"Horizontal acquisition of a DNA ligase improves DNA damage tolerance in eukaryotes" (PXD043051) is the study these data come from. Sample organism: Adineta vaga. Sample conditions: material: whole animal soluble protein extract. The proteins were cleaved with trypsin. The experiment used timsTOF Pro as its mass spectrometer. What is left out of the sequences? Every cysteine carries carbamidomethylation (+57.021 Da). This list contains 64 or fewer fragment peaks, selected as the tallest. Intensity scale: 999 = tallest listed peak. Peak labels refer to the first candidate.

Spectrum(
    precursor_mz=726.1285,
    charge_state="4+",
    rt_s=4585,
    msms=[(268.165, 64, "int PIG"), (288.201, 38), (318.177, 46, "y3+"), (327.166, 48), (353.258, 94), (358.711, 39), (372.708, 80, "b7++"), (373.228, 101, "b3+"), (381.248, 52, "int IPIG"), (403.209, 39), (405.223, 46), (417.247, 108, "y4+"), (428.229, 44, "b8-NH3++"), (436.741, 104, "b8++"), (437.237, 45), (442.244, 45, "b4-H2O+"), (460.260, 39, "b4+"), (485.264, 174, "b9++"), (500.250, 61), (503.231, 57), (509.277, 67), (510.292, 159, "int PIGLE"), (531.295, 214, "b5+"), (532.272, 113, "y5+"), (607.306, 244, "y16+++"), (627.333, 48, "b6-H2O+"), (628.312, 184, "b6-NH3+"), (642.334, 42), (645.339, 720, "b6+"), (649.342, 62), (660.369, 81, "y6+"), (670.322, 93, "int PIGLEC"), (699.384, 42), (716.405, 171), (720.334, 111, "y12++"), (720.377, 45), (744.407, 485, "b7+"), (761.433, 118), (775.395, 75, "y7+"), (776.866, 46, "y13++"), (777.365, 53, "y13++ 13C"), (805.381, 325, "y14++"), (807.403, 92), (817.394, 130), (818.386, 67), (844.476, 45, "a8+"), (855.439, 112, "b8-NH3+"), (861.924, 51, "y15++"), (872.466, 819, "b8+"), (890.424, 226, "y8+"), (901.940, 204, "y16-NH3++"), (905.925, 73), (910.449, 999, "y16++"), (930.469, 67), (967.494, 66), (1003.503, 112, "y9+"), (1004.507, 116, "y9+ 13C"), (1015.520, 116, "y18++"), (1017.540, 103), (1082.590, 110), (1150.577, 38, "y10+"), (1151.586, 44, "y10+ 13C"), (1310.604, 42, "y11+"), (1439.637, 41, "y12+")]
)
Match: KLMSANVQPIPIGLECFIDDKDVNGK
Confidence: very high, 99%
Mods: only the fixed ones; Calculated monoisotopic mass: 2900.4776 Da; Precursor mass error: +2.5 ppm; Bonds covered: 21 of 25; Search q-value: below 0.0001